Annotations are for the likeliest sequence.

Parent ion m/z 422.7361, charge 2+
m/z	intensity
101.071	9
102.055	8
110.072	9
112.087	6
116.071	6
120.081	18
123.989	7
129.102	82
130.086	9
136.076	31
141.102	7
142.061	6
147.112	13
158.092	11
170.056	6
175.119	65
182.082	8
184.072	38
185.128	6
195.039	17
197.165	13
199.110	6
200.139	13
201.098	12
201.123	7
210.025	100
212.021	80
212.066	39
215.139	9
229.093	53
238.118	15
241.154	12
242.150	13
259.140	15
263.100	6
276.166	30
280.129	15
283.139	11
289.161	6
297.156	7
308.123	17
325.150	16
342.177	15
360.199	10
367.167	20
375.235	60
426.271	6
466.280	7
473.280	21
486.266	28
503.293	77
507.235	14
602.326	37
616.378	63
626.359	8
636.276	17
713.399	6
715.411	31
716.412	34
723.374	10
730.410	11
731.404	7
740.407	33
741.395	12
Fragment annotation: 175.119 -> y1 +R; 276.166 -> y2 +T; 375.235 -> y3 +V; 503.293 -> y4 +Q; 616.378 -> y5 +L; 229.093 -> b2 +NN; 342.177 -> b3 +L; 158.092 -> y1-NH3; 259.140 -> y2-NH3; 486.266 -> y4-NH3; 713.399 -> y6-NH3; 212.066 -> b2-NH3; 325.150 -> b3-NH3; 201.098 -> a2; 101.071 -> Q immonium; 112.087 -> R-NH3 immonium
Candidates:
1) NNLQVTR (99%)
Modified residues: none | Theoretical neutral mass: 843.4563 Da | Explained intensity: 37% | Precursor neutral mass: 843.458 Da | Order taken from the database: none

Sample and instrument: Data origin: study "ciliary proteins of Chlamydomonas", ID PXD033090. The sample analysed here came from Chlamydomonas reinhardtii. Recorded for this sample: strain: 21gr (CC-1690, mt+); genotype: wild type; material: cilia. The protease here was trypsin. Instrument = Q Exactive HF; fragmentation = HCD.